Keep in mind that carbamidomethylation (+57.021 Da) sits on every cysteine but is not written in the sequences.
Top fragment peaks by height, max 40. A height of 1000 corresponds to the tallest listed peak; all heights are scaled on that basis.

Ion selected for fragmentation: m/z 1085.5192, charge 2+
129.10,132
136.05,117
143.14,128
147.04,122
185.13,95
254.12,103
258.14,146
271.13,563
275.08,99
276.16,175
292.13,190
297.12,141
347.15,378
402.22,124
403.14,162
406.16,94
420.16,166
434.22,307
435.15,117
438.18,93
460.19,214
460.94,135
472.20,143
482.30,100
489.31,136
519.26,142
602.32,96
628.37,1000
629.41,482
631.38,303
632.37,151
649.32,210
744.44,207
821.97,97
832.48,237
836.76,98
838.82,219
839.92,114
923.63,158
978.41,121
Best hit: (carb)-VQYQSLDASSTDGFPALAEK
Confidence: 80%
Neutral mass: 2169.024 Da
Labelled peaks:
129.10,132 y1-H2O
136.05,117 immonium Y
143.14,128 b1
147.04,122 y1
185.13,95 n/a
254.12,103 b2-NH3
258.14,146 y2-H2O
271.13,563 b2
275.08,99 n/a
276.16,175 y2
292.13,190 n/a
297.12,141 n/a
347.15,378 y3
402.22,124 n/a
403.14,162 n/a
406.16,94 a3
420.16,166 n/a
434.22,307 b3
435.15,117 b3+i
438.18,93 n/a
460.19,214 y4
460.94,135 n/a
472.20,143 n/a
482.30,100 n/a
489.31,136 n/a
519.26,142 n/a
602.32,96 n/a
628.37,1000 y6
629.41,482 y6+i
631.38,303 b5-H2O
632.37,151 b5-H2O+i
649.32,210 b5
744.44,207 b6-H2O
821.97,97 n/a
832.48,237 y8
836.76,98 n/a
838.82,219 n/a
839.92,114 n/a
923.63,158 n/a
978.41,121 n/a

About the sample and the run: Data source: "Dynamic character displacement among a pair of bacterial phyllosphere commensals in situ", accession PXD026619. The study's record names Rhizobium sp. Leaf68 and Sphingomonas sp. Leaf257. Proteins were proteolysed with trypsin. Instrument: Orbitrap Fusion; fragmentation: HCD. MS2 resolution: low (0.5 m/z tolerance).